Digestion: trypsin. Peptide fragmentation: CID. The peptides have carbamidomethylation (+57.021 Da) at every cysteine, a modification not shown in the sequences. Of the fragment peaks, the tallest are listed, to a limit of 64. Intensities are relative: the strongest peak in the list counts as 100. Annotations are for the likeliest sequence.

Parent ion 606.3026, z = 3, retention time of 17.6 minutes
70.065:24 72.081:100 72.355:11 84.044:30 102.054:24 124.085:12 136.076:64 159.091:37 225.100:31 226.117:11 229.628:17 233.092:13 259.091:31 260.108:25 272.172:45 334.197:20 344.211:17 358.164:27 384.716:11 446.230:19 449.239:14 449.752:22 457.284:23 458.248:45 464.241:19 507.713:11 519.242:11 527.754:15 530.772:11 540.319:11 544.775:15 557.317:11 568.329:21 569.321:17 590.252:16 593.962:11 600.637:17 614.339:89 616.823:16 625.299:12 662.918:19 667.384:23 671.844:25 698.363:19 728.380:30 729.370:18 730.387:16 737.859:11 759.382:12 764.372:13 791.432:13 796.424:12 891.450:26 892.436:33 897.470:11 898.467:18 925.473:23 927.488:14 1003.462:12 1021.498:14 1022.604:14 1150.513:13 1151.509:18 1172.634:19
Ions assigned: 70.065 is imm P, 72.081 is imm V, 84.044 is imm E-H2O, 102.054 is imm E, 136.076 is imm Y, 159.091 is imm W, 226.117 is internal-PQ, 229.628 is y3²⁺, 259.091 is internal-EE, 272.172 is y2, 334.197 is b6²⁺, 458.248 is y3, 544.775 is b9²⁺, 557.317 is y4, 568.329 is b5, 600.637 is parent-NH3³⁺, 614.339 is y5, 625.299 is y10²⁺, 667.384 is b6, 729.370 is y6, 737.859 is y12²⁺, 764.372 is b13-H2O²⁺, 796.424 is b7, 892.436 is y7, 925.473 is b8, 1003.462 is y8-H2O, 1150.513 is y9, 1151.509 is y9 13C
First choice: VRSPQVEEYN(deam)GVWPR
ID confidence: 98%
Formula: C81H121N23O25
Precursor mass error: -2.4 ppm
Matched intensity: 56%
Bonds covered: 10 of 14
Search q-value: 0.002
Precursor neutral mass: 1815.886 Da